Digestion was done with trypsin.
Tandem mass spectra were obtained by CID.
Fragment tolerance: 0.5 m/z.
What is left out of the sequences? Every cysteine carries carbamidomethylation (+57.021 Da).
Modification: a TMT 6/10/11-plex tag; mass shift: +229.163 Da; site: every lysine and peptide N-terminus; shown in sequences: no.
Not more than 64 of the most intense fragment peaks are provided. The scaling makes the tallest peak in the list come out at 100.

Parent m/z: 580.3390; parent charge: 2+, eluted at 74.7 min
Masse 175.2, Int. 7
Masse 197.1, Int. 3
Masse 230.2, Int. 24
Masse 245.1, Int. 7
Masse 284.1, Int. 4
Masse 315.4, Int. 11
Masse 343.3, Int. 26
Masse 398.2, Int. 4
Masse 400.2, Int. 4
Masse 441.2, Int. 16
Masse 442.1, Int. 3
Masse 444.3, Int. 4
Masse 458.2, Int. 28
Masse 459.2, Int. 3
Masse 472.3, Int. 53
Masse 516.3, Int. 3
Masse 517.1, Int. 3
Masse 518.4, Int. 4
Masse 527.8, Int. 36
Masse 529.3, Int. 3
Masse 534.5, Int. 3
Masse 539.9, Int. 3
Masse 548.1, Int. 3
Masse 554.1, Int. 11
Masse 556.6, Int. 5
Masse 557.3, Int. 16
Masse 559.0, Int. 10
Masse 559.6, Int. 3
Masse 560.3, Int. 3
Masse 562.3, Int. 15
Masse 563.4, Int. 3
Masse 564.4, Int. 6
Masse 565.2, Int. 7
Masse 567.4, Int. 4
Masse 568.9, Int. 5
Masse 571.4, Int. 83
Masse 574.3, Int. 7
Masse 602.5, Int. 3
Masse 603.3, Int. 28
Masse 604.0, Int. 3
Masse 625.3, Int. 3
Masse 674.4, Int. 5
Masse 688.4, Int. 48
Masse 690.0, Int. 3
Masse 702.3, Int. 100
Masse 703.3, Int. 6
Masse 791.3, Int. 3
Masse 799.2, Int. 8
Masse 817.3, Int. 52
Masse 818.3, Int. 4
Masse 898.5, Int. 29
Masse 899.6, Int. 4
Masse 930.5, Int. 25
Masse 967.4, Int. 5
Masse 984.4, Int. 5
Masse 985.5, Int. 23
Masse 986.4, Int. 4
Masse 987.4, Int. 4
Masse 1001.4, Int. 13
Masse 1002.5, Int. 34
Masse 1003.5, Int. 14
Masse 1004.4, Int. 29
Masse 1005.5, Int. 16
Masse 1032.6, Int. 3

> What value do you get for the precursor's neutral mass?
1158.663 Da, i.e. (m/z − 1.00728) × 2.

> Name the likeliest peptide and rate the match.
LEMVPVSR
How sure: very strong

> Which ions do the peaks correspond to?
- y1, 175.2
- y2-NH3, 245.1
- b1, 343.3
- y4-NH3, 441.2
- y4-NH3 M+1, 442.1
- a2, 444.3
- y4, 458.2
- y4 M+1, 459.2
- b2, 472.3
- y5, 557.3
- prec-H2O 2+, 571.4
- b3, 603.3
- a4, 674.4
- y6, 688.4
- b4, 702.3
- b4 M+1, 703.3
- y7, 817.3
- y7 M+1, 818.3
- b6, 898.5
- b6 M+1, 899.6
- b7-H2O, 967.4
- b7, 985.5
- b7 M+1, 986.4

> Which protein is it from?
Tether containing UBX domain for GLUT4 (Aspscr1, Q8VBT9), residues 76 to 83.